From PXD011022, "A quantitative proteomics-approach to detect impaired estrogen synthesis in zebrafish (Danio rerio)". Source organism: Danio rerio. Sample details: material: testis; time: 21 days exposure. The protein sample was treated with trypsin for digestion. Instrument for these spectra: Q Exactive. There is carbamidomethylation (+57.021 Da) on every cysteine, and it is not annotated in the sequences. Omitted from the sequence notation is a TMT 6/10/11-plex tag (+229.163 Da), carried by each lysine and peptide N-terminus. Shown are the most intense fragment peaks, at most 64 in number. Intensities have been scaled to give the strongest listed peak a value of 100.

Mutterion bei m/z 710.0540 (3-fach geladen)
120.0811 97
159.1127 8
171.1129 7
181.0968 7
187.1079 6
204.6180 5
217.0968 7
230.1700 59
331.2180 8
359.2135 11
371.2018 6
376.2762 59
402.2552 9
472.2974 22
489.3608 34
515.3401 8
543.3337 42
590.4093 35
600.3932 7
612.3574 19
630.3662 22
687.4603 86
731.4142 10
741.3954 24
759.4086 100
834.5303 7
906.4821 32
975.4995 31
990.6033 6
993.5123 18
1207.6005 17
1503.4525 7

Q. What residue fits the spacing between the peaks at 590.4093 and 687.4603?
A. Subtraction gives 97.0510, which matches the residue mass of proline (P) (97.0528).

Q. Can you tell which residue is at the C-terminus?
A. That is lysine (K).

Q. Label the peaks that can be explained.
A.
y1+ +K 376.2762
y2+ +L 489.3608
y3+ +T 590.4093
y4+ +P 687.4603
y5+ +F 834.5303
b1+ +E 359.2135
b2+ +L 472.2974
b3+ +A 543.3337
b4+ +S 630.3662
b5+ +E 759.4086
b6+ +F 906.4821
b7+ +S 993.5123
b9+ +VD 1207.6005
b4-H2O+ 612.3574
b5-H2O+ 741.3954
b7-H2O+ 975.4995
a1+ 331.2180
a3+ 515.3401
a5+ 731.4142
internal SV-CO 159.1127
internal SV 187.1079
imm F 120.0811
cleaved tag 230.1700

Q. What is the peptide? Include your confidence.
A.
#1 ELASEFSVDSFPTLK 0.99